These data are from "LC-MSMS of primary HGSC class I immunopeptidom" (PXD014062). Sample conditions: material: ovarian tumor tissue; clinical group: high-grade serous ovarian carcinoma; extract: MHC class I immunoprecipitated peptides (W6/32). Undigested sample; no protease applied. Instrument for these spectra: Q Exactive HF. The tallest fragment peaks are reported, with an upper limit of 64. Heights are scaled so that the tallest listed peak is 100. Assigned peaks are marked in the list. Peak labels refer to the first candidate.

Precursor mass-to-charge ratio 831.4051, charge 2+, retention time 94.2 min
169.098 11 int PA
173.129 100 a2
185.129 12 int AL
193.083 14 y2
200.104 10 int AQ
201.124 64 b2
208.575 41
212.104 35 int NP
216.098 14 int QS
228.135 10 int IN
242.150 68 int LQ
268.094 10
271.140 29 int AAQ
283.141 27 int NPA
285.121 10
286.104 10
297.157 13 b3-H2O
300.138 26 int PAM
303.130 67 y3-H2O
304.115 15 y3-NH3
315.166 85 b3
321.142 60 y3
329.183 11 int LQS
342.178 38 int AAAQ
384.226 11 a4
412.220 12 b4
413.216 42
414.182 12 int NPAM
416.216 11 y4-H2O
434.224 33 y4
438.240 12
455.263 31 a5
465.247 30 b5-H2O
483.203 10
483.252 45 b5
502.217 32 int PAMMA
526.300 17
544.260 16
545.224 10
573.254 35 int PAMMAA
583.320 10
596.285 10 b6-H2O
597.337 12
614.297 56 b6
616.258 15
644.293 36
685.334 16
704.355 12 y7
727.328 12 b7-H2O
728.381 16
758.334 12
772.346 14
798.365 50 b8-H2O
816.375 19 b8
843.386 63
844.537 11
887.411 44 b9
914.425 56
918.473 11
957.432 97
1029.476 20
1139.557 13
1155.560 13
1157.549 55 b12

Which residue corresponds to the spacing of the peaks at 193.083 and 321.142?
The residue matching the gap of 128.059 is glutamine (Q), residue mass 128.059.

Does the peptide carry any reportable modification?
No, there is none to report.

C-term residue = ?
It is serine (S).

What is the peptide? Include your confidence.
1) SINPAMMAAAQAALQSS [0.99]

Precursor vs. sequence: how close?
theoretical_mz=831.4029; error=+2.6 ppm.

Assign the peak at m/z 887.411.
The peak at m/z 887.411 comes from b9, that is, the first 9 residues (SINPAMMAA), charge 1+.

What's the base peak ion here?
m/z 173.129 represents a2, namely the first 2 residues (SI), charge 1+, minus CO.

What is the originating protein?
TAR DNA-binding protein 43 (TARDBP, Q13148), residues 317 to 333.